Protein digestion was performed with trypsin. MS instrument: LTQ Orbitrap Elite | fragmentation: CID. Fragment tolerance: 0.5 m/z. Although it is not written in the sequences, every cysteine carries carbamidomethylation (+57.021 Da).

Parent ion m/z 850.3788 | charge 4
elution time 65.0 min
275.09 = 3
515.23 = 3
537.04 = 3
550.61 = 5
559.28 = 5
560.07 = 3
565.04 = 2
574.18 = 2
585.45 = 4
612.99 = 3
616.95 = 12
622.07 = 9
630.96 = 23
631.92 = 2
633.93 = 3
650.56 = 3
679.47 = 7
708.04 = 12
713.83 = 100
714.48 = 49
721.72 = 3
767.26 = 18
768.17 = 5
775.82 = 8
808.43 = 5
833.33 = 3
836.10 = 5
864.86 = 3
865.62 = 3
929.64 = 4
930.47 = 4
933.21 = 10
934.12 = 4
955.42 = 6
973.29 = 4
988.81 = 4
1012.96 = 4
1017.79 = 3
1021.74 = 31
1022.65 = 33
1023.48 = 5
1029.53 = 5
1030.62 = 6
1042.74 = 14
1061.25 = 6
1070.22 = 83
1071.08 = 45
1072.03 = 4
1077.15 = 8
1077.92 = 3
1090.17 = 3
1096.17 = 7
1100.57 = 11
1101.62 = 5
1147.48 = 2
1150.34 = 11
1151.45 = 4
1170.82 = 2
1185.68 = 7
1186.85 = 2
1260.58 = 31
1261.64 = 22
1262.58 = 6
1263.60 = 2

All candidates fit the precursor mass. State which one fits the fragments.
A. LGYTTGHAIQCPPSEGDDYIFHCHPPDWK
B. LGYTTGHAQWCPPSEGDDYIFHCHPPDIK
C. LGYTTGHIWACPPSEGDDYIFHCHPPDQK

C; LGYTTGHIWACPPSEGDDYIFHCHPPDQK. Matched b and y ions stand at 8 for A, 10 for B and 25 for C.

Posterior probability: 99%
Assigned peaks: y2 = 275.09, y15 2+ = 929.64, y17 2+ = 1021.74, y18 2+ = 1070.22, y18 3+ = 713.83, y19 2+ = 1150.34, y19 3+ = 767.26, y20 2+ = 1185.68, y26 3+ = 1022.65, y27 3+ = 1077.15, b9 = 1029.53, b10 = 1100.57, b11 = 1260.58, b11 2+ = 630.96, y9-H2O = 1147.48, b11-H2O 2+ = 622.07, b24-H2O 3+ = 933.21, b10 M+1 = 1101.62, b11 M+1 = 1261.64